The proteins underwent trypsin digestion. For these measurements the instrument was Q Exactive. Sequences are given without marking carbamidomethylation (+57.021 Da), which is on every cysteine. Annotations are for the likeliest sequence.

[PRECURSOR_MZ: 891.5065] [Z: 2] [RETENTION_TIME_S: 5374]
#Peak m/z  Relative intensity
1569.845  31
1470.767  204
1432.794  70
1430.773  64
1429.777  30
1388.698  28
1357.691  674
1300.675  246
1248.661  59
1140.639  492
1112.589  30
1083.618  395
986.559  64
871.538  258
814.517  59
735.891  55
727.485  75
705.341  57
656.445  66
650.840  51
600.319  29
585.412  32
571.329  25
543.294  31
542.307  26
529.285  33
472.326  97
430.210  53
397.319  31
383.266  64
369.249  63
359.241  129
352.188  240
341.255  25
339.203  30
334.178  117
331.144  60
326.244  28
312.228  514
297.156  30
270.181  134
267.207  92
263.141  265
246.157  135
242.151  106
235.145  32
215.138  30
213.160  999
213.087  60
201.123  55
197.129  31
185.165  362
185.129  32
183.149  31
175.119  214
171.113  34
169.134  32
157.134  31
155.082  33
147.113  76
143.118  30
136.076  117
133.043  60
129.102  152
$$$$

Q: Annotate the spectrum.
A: 213.160 (b2); 1357.691 (y14); 312.228 (b3); 1140.639 (y12); 1083.618 (y11); 185.165 (a2); 871.538 (y9); 1300.675 (y13); 175.119 (y1); 1470.767 (y15); 246.157 (y2); 270.181 (int. VLG); 359.241 (y3); 472.326 (y4); 727.485 (y7); 656.445 (y6); 986.559 (y10); 383.266 (int. LVLG); 369.249 (int. AALL); 331.144 (int. LGC); 213.087 (int. PD); 133.043 (immonium C(cam)); 814.517 (y8); 735.891 (y15^2); 430.210 (int. VLGC); 650.840 (y13^2); 171.113 (int. LG); 155.082 (int. GP); 185.129 (int. AL); 585.412 (y5); 1569.845 (y16); 157.134 (int. AL-CO); 143.118 (int. LG-CO); 326.244 (int. LVL); 542.307 (y11^2)

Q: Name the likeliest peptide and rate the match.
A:
1. VLVLGCGPDGSAALLLAR, probability 90%

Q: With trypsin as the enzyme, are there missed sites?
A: Missed cleavages: none.

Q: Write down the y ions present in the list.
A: y1, y2, y3, y4, y5, y6, y7, y8, y9, y10, y11, y12, y13, y14, y15 and y16.

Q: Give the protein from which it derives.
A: Methyltransferase domain-containing protein (MXAN_3190, Q1D7I2), residues 43 to 60.